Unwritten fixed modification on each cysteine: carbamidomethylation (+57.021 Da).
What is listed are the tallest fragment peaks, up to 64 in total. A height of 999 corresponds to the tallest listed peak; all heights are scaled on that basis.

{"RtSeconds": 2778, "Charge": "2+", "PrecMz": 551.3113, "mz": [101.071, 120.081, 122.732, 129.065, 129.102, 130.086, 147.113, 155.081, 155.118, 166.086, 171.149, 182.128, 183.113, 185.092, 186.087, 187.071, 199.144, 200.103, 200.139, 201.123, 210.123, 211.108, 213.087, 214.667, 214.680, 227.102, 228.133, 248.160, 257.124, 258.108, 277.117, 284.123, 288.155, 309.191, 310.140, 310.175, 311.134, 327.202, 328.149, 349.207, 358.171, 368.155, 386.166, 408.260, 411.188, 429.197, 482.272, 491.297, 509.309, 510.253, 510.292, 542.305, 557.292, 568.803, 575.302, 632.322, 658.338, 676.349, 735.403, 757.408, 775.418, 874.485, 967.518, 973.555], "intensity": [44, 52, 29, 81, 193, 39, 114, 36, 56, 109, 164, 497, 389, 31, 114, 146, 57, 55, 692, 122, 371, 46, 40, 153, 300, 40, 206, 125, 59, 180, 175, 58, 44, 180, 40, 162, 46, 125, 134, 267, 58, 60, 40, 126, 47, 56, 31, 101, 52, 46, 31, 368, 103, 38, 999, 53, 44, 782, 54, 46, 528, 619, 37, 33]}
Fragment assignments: y1 +K at 147.113 | y2 +T at 248.160 | y3 +T at 349.207 | y5 +PE at 575.302 | y5²⁺ at 288.155 | y6 +T at 676.349 | y7 +V at 775.418 | y8 +V at 874.485 | y9 +V at 973.555 | b2 +QV at 228.133 | b3 +V at 327.202 | y1-H2O at 129.102 | y1-NH3 at 130.086 | y5-H2O at 557.292 | y6-H2O at 658.338 | y7-H2O at 757.408 | b2-H2O at 210.123 | b2-NH3 at 211.108 | b3-H2O at 309.191 | b3-NH3 at 310.175 | b4-H2O at 408.260 | b5-H2O at 509.309 | b5-NH3 at 510.292 | b7-H2O at 735.403 | a1 at 101.071 | a2 at 200.139 | p-H2O²⁺ at 542.305 | VV-CO internal at 171.149 | VT-H2O internal at 183.113 | VV internal at 199.144 | VT internal at 201.123 | PE internal at 227.102 | TPE-H2O internal at 310.140 | TPE internal at 328.149 | TPET internal at 429.197
Candidates, best first:
#1 QVVVTPETTK	0.99
Elemental formula: C48H84N12O17
Calculated monoisotopic mass: 1100.6077 Da
Precursor error: +0.3 ppm
Precursor neutral mass: 1100.608 Da

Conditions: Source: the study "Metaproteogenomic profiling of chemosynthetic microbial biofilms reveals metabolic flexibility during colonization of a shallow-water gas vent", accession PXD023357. The protease here was trypsin.